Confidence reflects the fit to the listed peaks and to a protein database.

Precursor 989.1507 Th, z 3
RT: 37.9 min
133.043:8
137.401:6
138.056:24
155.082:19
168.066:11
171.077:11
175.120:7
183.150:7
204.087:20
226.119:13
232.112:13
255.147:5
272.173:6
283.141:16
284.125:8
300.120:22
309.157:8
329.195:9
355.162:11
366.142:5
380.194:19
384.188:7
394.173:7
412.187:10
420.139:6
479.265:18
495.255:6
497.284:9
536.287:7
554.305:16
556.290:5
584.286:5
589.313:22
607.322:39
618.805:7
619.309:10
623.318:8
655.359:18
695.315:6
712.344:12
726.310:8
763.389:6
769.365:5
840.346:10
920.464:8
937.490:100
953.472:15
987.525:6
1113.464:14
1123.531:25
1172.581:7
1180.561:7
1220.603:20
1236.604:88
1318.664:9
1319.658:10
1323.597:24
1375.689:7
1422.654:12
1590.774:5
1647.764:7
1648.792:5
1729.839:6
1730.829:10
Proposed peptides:
1. GPPGAVGAPGPQGFQGPAGEP[Oxidation]GEPGQTGPAGPR | medium, 70%
Observed mass: 2964.430 Da
Interpreted peaks:
- y1+, 175.12
- y2+, 272.17
- y3+, 329.20
- y5+, 497.28
- y6+, 554.31
- y7+, 655.36
- y10+, 937.49
- y13+, 1236.60
- y13++, 618.81
- y15+, 1422.65
- y17+, 1590.77
- y18+, 1647.76
- b2+, 155.08
- b4+, 309.16
- b5+, 380.19
- b6+, 479.27
- b7+, 536.29
- b8+, 607.32
- b15+, 1318.66
- b16+, 1375.69
- b20+, 1729.84
- y2-NH3+, 255.15
- y10-NH3+, 920.46
- b8-H2O+, 589.31
- b14-H2O+, 1172.58
- int. P[Oxidation]G, 171.08
- int. PQ, 226.12
- int. GPQ, 283.14
- int. GEP, 284.13
- int. GEP[Oxidation], 300.12
- int. PAGE, 355.16
- int. PGQT, 384.19
- int. EPGQ, 412.19
- int. PGPQGF, 584.29
- y13++ iso1, 619.31
- b15+ iso1, 1319.66
- b20+ iso1, 1730.83

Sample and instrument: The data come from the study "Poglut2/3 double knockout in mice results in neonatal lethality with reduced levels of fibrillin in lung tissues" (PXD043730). The origin of the sample is Mus musculus. Digested with trypsin. Spectra were recorded on Q Exactive using HCD fragmentation.